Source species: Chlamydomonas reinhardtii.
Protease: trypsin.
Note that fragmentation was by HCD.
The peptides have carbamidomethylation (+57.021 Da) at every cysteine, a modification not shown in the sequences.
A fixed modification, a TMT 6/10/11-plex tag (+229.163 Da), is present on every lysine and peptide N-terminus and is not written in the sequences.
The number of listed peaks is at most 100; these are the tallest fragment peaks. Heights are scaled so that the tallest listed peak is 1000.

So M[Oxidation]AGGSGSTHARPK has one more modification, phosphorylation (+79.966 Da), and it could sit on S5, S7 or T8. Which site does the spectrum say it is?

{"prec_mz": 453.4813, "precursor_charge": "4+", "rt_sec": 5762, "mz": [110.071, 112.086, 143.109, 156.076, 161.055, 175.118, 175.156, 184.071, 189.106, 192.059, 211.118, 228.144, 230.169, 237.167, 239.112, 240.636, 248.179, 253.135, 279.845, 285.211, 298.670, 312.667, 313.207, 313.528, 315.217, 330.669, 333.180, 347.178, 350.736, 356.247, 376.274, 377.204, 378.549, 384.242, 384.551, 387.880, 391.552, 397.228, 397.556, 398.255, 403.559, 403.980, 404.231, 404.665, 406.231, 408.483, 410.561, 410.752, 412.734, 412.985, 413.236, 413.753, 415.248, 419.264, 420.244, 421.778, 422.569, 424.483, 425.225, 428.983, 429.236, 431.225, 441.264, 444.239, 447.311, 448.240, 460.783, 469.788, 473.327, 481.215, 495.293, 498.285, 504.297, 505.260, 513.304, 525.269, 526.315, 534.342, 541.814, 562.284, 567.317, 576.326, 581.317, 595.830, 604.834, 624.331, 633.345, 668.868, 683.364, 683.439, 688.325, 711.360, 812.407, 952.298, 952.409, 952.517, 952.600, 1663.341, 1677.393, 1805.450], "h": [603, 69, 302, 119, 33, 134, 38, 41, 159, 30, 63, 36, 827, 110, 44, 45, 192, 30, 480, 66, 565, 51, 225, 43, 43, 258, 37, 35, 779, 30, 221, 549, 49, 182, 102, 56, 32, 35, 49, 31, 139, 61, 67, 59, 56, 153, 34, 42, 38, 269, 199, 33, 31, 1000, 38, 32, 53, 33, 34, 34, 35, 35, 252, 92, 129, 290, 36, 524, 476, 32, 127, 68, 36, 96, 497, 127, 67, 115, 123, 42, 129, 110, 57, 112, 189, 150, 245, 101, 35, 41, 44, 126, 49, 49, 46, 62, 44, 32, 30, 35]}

The peptide is M[Oxidation]AGGS[Phospho]GSTHARPK, with the modification on S5. The ion evidence from y7++ at 513.304 and y8++ at 541.814 matches a modified S5 and not a modification on S7. There is a fit between y6++ at 469.788, y7++ at 513.304 and y8++ at 541.814 and S5, and none between y6++ at 469.788, y7++ at 513.304 and y8++ at 541.814 and T8.

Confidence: 0.95
Peak assignments:
Imm-H: 110.07
Imm-R-NH3: 112.09
int. TH-CO: 211.12
int. AR: 228.14
tag ion: 230.17
y2++: 237.17
int. TH: 239.11
y5+++: 279.85
y6+++: 313.53
y3++: 315.22
y4++: 350.74
y1: 376.27
b1: 377.20
b2-CH4SO: 384.24
y5-NH3++: 410.75
y5++: 419.26
a2: 420.24
p-H3PO4++++: 428.98
p-H3PO4++++ isotope: 429.24
b3-CH4SO: 441.26
b2: 448.24
y6-H2O++: 460.78
y6++: 469.79
y2: 473.33
b4-CH4SO: 498.29
y7-H2O++: 504.30
b3: 505.26
y7++: 513.30
y8++: 541.81
b4: 562.28
y9-H3PO4++: 576.33
y10-H3PO4++: 604.83
y11-H3PO4++: 633.35
y12-H3PO4++: 668.87
y4-NH3: 683.44
b6-H3PO4: 688.33